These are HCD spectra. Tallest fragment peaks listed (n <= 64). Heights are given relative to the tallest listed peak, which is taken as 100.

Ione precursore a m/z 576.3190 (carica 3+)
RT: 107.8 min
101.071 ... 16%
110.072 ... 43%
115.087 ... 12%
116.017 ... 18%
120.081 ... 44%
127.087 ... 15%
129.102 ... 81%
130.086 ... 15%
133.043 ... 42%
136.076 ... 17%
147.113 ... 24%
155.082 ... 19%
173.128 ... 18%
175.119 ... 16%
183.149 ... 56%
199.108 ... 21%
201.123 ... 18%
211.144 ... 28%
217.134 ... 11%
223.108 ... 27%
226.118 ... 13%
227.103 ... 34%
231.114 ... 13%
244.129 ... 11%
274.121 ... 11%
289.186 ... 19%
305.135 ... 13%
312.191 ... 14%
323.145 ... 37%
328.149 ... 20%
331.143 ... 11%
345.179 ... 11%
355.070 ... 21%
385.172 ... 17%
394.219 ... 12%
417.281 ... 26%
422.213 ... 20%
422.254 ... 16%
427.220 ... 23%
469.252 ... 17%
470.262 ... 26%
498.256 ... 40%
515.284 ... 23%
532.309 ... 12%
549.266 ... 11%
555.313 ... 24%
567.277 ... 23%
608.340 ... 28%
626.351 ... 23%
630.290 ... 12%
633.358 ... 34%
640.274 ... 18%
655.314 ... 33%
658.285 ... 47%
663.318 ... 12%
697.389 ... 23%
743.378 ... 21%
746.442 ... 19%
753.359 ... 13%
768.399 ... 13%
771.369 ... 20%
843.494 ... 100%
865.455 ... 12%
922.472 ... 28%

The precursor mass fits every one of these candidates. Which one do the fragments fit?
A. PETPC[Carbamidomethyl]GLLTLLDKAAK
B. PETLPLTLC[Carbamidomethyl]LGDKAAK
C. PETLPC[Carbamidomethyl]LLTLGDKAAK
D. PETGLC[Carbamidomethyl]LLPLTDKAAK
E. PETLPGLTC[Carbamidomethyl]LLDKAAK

Select D (PETGLC[Carbamidomethyl]LLPLTDKAAK).

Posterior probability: 0.99
Identified fragments: y8+ = 843.494 | y1-H2O+ = 129.102 | b6+ = 658.285 | imm(C(cam)) = 133.043 | b5+ = 498.256 | b2+ = 227.103 | y6+ = 633.358 | a5+ = 470.262 | y4+ = 417.281 | int. PLTDK = 555.313 | y1+ = 147.113 | int. PLTD = 427.220 | int. PLTDKA = 626.351 | y5-NH3+ = 515.284 | a2+ = 199.108 | a7+ = 743.378 | b3+ = 328.149 | b7+ = 771.369 | y7+ = 746.442 | y3+ = 289.186 | y2-NH3+ = 201.123 | b6-H2O+ = 640.274 | b4+ = 385.172 | y8++ = 422.254 | y1-NH3+ = 130.086 | int. PLT = 312.191 | b7-H2O+ = 753.359 | a6+ = 630.290 | y5+ = 532.309 | int. GLC[Carbamidomethyl] = 331.143 | int. TDK = 345.179